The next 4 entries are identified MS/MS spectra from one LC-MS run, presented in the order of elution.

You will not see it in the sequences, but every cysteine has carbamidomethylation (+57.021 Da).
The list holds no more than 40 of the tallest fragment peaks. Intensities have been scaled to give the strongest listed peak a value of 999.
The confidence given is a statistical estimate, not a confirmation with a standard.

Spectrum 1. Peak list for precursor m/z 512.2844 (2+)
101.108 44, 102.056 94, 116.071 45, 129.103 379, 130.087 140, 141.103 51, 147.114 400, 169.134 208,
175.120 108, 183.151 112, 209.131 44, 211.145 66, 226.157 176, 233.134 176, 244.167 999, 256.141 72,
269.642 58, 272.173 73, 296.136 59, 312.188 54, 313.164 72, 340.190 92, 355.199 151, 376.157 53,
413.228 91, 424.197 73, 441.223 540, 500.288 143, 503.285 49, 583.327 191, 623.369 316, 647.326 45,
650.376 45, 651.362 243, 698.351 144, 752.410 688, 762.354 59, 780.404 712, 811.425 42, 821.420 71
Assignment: [Formyl]-ARGQPLEPK 0.85 or other 0.15
Chemical formula: C44H74N14O14
Interpreted peaks: 101.108 -> immonium K; 102.056 -> immonium E; 129.103 -> y1-H2O; 130.087 -> y1-NH3; 147.114 -> y1; 183.151 -> int. PL-CO; 211.145 -> int. PL; 226.157 -> y2-H2O; 244.167 -> y2; 256.141 -> b2; 269.642 -> b5++; 296.136 -> b3-NH3; 313.164 -> b3; 340.190 -> int. PLE; 355.199 -> y3-H2O; 413.228 -> a4; 424.197 -> b4-NH3; 441.223 -> b4; 503.285 -> p-H2O++; 623.369 -> a6; 651.362 -> b6; 752.410 -> a7; 780.404 -> b7

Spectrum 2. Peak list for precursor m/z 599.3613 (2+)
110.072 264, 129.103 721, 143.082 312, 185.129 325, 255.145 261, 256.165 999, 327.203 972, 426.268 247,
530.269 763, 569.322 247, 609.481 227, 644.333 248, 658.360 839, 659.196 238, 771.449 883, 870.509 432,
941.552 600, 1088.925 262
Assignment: AALAVLKSGNPR picked at isotope +1 0.99
Chemical formula: C52H93N17O15
Interpreted peaks: 143.082 -> b2; 185.129 -> int. AL; 255.145 -> y2-NH3; 256.165 -> b3; 327.203 -> b4; 426.268 -> b5; 530.269 -> y5; 658.360 -> y6; 771.449 -> y7; 870.509 -> y8; 941.552 -> y9

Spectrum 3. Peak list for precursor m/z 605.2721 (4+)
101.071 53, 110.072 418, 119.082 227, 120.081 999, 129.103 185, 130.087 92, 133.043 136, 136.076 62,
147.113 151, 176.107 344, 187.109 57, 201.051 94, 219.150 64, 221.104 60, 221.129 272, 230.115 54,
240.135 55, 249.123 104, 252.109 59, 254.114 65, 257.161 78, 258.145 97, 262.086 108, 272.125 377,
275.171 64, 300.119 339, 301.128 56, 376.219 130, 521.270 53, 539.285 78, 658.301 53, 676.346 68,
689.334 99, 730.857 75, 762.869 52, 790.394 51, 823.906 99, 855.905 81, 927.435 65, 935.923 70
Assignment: [Formyl]-GDVFTCSVM[Oxidation]HEALHNHYTQK 0.85 or other 0.15
Chemical formula: C103H152N30O34S2
Interpreted peaks: 101.071 -> immonium Q; 110.072 -> immonium H; 120.081 -> immonium F; 129.103 -> y1-H2O; 130.087 -> y1-NH3; 133.043 -> immonium C(cam); 136.076 -> immonium Y; 147.113 -> y1; 187.109 -> int. SV; 201.051 -> b2; 221.129 -> int. FT-CO; 230.115 -> int. TQ; 249.123 -> int. FT; 252.109 -> int. HN; 257.161 -> y2-H2O; 258.145 -> y2-NH3; 262.086 -> int. TC; 272.125 -> a3; 275.171 -> y2; 300.119 -> b3; 301.128 -> int. HY; 376.219 -> y3; 521.270 -> y4-H2O; 539.285 -> y4; 676.346 -> y5; 689.334 -> y11++; 790.394 -> y6; 823.906 -> y14-CH4SO++; 855.905 -> y14++; 927.435 -> y7; 935.923 -> y15++

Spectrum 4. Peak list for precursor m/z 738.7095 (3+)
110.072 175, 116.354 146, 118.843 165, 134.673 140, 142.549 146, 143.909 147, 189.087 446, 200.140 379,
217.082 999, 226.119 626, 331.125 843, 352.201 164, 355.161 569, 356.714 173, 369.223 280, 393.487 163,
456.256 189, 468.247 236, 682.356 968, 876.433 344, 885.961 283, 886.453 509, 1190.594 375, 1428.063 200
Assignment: SENIPQELLSNLGHPESPPR 0.90
Chemical formula: C95H152N28O33
Interpreted peaks: 110.072 -> immonium H; 189.087 -> a2; 217.082 -> b2; 226.119 -> int. PQ; 331.125 -> b3; 352.201 -> y3-NH3; 355.161 -> int. PQE; 369.223 -> y3; 456.256 -> y4; 468.247 -> int. IPQE; 682.356 -> y6; 876.433 -> y8; 885.961 -> y16++; 1190.594 -> y11

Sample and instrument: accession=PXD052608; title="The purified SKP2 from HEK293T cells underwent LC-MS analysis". The sample was prepared from Homo sapiens. Sample details: strain: HEK293T; material: cell lysate immunoprecipitate; treatment: anti-Flag pull-down (Flag-SKP2 bait); time: 48 h post transfection. The digesting enzyme was trypsin. MS/MS fragmentation: HCD.